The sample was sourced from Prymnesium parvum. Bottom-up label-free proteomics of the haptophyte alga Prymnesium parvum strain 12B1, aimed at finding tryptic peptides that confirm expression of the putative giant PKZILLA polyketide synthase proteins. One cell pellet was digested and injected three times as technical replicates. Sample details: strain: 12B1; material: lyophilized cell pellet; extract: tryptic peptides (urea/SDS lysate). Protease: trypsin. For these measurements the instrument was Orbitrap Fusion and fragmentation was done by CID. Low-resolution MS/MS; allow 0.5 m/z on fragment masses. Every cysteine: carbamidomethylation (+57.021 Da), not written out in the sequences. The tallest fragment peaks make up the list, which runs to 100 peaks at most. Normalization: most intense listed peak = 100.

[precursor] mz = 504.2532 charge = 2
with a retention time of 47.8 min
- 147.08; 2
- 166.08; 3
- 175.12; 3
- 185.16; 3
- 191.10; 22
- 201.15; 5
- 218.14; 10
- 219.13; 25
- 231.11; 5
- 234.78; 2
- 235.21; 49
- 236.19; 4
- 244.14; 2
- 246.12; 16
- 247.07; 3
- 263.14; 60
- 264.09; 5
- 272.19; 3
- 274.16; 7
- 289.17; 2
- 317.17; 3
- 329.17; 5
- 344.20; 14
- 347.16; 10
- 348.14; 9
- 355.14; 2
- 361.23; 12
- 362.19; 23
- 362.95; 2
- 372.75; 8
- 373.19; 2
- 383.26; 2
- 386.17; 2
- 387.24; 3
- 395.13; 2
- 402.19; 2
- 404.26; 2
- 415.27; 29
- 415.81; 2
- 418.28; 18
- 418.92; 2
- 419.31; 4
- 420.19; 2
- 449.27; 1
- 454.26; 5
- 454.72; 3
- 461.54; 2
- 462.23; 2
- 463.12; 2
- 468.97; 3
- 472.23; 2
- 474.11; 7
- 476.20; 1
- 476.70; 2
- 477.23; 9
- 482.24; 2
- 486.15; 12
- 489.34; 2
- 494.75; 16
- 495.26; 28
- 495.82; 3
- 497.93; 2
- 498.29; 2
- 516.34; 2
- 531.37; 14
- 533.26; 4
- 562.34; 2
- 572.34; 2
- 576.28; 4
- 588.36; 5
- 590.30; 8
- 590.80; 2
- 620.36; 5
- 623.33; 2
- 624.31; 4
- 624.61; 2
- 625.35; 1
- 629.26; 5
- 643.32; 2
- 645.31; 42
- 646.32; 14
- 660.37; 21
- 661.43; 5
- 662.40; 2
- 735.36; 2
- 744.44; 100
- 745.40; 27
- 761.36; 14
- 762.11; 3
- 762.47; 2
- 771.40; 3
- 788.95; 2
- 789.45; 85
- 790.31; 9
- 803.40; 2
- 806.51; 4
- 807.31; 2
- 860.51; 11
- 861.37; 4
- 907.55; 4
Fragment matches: y2 +AK 218.14, y3 +E 347.16, y4 +A 418.28, y5 +L 531.37, y6 +E 660.37, y7 +E 789.45, y8 +A 860.51, b2 +FA 219.13, b3 +E 348.14, b4 +E 477.23, b5 +L 590.30, y3-H2O 329.17, y7-H2O 771.40, b5-H2O 572.34, a2 191.10, precursor-H2O^2+ 495.26
Putative peptide: FAEELAEAK
Probability correct: 99%
Modifications: none
Chemical formula: C45H70N10O16
Calculated monoisotopic mass: 1006.4971 Da
Precursor error: -5.2 ppm
Share of listed intensity explained: 30%
Cleavages seen: 7 of 8
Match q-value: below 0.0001
From protein: Uncharacterized protein (AB1Y20_006439, A0AB34IY52)
Taxon: Prymnesium parvum
Stretches of unproven order: A8-K9